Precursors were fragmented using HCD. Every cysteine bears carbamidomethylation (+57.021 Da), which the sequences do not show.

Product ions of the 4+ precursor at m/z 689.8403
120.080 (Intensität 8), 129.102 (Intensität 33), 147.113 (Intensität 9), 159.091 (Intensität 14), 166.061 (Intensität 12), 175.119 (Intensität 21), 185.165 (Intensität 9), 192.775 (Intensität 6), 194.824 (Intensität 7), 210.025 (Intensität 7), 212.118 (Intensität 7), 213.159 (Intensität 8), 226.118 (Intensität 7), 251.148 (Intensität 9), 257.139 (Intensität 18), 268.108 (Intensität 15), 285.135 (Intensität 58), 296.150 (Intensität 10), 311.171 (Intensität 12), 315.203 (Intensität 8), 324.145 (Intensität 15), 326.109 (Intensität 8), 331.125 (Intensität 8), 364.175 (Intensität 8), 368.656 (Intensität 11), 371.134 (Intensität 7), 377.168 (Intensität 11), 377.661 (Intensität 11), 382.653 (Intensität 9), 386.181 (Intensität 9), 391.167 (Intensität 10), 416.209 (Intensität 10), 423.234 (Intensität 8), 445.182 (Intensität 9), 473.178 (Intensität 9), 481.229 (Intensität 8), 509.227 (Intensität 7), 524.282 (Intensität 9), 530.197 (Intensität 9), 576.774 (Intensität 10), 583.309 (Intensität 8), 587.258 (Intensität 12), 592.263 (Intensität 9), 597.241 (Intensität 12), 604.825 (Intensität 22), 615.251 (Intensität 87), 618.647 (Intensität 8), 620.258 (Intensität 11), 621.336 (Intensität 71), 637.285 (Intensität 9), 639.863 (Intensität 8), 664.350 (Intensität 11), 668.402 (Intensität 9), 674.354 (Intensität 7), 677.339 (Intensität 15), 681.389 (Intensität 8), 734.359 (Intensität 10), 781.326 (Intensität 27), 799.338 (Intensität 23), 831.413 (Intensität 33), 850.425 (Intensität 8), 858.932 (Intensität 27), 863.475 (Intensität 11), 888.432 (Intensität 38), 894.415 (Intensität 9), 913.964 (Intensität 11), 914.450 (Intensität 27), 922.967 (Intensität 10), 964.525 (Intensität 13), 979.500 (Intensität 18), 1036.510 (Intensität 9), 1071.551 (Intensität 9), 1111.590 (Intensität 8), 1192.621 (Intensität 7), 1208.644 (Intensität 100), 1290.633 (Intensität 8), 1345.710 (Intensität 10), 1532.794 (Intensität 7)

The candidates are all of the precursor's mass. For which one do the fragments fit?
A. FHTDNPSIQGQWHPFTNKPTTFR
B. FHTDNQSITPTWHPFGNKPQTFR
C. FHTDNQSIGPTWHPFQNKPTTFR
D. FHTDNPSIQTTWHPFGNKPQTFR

Option: A; peptide: FHTDNPSIQGQWHPFTNKPTTFR. How many b and y ions match? 20 for A, 7 for B, 11 for C and 11 for D.

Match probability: 99%
Fragment assignments: y10 1208.64, b5 615.25, y5 621.34, b2 285.14, b7-H2O 781.33, y15-NH3^2 914.45, y14^2 858.93, b7 799.34, y10^2 604.83, y1 175.12, a2 257.14, y16^2 979.50, internal WH 324.15, imm W 159.09, y8 964.53, y5^2 311.17, b5-H2O 597.24, a5 587.26, y15-H2O^2 913.96, y11-H2O^2 664.35, y7 863.48, y11 1345.71, internal WH-CO 296.15, y15^2 922.97, b7-H2O^2 391.17, y4 524.28, b8-H2O 894.42, y18^2 1071.55, b3 386.18, y14-NH3^2 850.43, y3 423.23, imm F 120.08, y9 1111.59, internal TDN 331.13, y3^2 212.12, internal GQWH 509.23